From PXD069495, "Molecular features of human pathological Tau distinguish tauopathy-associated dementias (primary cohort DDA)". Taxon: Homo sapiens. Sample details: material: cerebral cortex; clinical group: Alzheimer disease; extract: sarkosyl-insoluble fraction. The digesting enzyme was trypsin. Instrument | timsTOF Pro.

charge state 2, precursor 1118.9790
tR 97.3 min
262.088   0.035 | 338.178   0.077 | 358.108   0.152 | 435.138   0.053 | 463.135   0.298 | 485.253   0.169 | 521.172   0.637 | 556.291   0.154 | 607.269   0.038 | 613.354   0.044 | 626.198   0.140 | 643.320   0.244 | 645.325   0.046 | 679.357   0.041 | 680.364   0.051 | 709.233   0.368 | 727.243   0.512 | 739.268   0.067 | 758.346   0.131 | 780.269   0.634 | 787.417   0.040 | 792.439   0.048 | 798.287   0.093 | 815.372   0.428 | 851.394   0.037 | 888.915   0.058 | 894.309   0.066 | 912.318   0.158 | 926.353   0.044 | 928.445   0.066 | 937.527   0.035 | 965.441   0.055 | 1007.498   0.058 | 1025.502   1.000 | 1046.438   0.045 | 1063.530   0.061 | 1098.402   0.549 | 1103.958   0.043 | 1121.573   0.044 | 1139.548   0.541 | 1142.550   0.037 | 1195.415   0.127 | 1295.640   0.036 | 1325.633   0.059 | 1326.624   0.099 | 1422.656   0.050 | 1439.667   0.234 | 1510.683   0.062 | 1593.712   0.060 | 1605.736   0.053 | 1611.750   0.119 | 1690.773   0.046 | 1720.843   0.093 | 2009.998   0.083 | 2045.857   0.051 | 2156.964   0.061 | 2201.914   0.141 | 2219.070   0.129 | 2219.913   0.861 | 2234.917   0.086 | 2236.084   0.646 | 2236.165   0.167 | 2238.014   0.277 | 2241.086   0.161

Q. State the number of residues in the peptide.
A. The peptide is 18 residues long.

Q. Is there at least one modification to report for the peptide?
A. Yes - acetylation on the N-terminus and propionamide on C3.

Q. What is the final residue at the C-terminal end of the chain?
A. Arginine, symbol R.

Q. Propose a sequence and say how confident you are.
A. {"[Acetyl]-MDC[Propionamide]YTANWNPLGDSAFYR": "99%"}

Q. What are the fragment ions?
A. {"338.178": "y2", "435.138": "a3", "463.135": "b3", "485.253": "y3", "556.291": "y4", "626.198": "b4", "643.320": "y5", "709.233": "b5-18", "727.243": "b5", "758.346": "y6", "780.269": "b6-18", "798.287": "b6", "815.372": "y7", "894.309": "b7-18", "912.318": "b7", "928.445": "y8", "1007.498": "y9-18", "1025.502": "y9", "1098.402": "b8", "1139.548": "y10", "1195.415": "b9-17", "1325.633": "y11", "1422.656": "y12-17", "1439.667": "y12", "1510.683": "y13", "1611.750": "y14", "2045.857": "y17-18"}

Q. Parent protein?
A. Vacuolar protein sorting-associated protein 16 homolog (VPS16, Q9H269), residues 1 to 18.

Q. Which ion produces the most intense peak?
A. Ion y9 is the peak at m/z 1025.502: the last 9 residues (PLGDSAFYR), charge 1+.

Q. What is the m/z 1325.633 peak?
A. m/z: 1325.633 | Ion: y11 | Description: the last 11 residues (WNPLGDSAFYR), charge 1+